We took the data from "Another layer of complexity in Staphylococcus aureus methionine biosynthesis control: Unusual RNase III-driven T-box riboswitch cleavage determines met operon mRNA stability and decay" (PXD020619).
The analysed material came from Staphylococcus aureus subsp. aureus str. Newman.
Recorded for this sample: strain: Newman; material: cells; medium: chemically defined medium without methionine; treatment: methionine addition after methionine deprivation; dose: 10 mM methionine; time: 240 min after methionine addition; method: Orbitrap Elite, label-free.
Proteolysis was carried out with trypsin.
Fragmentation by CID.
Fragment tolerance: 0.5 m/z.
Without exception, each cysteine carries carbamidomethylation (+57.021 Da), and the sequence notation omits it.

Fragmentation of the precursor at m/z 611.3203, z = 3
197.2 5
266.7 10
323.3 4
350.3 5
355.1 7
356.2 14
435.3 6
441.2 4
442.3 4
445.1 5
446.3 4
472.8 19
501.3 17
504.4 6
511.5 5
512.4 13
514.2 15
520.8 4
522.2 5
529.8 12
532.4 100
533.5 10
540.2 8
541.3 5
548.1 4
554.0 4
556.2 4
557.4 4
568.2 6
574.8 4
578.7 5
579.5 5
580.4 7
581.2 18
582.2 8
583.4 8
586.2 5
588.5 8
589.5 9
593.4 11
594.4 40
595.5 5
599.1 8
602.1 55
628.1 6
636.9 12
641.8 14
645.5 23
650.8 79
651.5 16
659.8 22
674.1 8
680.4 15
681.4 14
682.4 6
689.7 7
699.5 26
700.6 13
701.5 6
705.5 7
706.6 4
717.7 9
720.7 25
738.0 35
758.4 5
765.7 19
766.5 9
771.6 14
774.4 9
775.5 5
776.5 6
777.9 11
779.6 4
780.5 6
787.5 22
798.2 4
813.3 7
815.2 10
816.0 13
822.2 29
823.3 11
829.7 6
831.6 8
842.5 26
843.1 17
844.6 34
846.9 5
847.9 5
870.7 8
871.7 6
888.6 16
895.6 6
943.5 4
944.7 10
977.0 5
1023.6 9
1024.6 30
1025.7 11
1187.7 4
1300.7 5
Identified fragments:
435.3 y3
532.4 y4
266.7 y4++
645.5 y5
774.4 y6
831.6 y7
888.6 y8
659.8 y12++
738.0 y13++
787.5 y14++
816.0 y15++
844.6 y16++
514.2 b6
944.7 b10
472.8 b10++
501.3 b11++
529.8 b12++
1187.7 b13
594.4 b13++
1300.7 b14
650.8 b14++
699.5 b15++
829.7 b17++
593.4 b7-H2O
533.5 y4 M+1
775.5 y6 M+1
ID: SGGGVRPGFEGGQ[Deamidated]LPLFR [0.99]
Theoretical neutral mass: 1830.9377 Da
Error: +0.8 ppm
Matched intensity: 45%
Bond coverage: 12 of 17
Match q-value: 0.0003
Taxon: Staphylococcus aureus
Neutral mass: 1830.939 Da
Order not fixed by the main ion series: S1-G2, P7-E10, L16-F17